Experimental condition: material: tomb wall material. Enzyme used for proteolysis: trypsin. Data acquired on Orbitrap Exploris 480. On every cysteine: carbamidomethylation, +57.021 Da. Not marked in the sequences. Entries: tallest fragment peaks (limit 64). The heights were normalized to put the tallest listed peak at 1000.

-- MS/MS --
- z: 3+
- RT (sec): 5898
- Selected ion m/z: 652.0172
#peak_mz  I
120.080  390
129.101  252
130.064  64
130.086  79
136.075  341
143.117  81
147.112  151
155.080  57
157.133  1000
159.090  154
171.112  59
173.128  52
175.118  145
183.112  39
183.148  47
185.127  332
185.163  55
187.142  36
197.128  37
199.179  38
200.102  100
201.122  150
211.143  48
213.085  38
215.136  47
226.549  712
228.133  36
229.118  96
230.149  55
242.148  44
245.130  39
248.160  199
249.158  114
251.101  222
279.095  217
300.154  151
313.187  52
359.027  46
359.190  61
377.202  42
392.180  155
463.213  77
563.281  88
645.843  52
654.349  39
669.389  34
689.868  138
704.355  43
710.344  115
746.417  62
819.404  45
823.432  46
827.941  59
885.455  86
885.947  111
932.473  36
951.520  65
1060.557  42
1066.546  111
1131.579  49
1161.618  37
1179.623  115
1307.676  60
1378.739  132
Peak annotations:
147.11: y1
248.16: y2
377.20: y3
563.28: y4
710.34: y5
823.43: y6
951.52: y7
1066.55: y8
1179.62: y9
1307.68: y10
654.35: y10++
1378.74: y11
689.87: y11++
746.42: y12++
827.94: y13++
885.46: y14++
185.13: b2
300.15: b3
463.21: b4
129.10: y1-H2O
130.09: y1-NH3
230.15: y2-H2O
359.19: y3-H2O
1161.62: y9-H2O
645.84: y10-NH3++
157.13: a2
200.10: internal-AQ
201.12: internal-LD-CO
229.12: internal-LD
242.15: internal-QI
251.10: internal-DY-CO
279.10: internal-DY
313.19: internal-IAQ
392.18: internal-LDY
120.08: immonium F
136.08: immonium Y
159.09: immonium W
Candidates:
* ALDYIAQIDKIFWETK (firm, 99%)
Intensity explained: 72%
Bond coverage: 14 of 15
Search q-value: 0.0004
Stretches of unproven order: A1-L2